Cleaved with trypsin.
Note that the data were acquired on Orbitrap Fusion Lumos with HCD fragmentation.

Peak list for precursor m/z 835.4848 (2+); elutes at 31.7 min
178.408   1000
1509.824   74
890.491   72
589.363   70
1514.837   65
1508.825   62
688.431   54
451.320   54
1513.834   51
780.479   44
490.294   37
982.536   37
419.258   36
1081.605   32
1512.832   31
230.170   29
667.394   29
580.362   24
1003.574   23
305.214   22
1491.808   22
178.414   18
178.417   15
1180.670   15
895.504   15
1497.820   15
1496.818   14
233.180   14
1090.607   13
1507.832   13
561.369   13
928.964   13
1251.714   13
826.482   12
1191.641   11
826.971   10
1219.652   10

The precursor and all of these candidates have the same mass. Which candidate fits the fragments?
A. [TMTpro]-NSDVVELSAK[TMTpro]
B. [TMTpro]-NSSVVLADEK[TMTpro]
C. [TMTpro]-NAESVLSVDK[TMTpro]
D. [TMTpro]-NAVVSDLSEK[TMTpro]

D - [TMTpro]-NAVVSDLSEK[TMTpro]. Matched b and y ions by option: 4 for A, 6 for B, 6 for C and 17 for D.

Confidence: 0.99
Fragment matches:
451.320,y1
580.362,y2
667.394,y3
780.479,y4
895.504,y5
982.536,y6
1081.605,y7
1180.670,y8
1251.714,y9
419.258,b1
490.294,b2
589.363,b3
688.431,b4
890.491,b6
1003.574,b7
1090.607,b8
1219.652,b9
561.369,a3
826.482,parent-H2O^2
826.971,parent-NH3^2
305.214,intact tag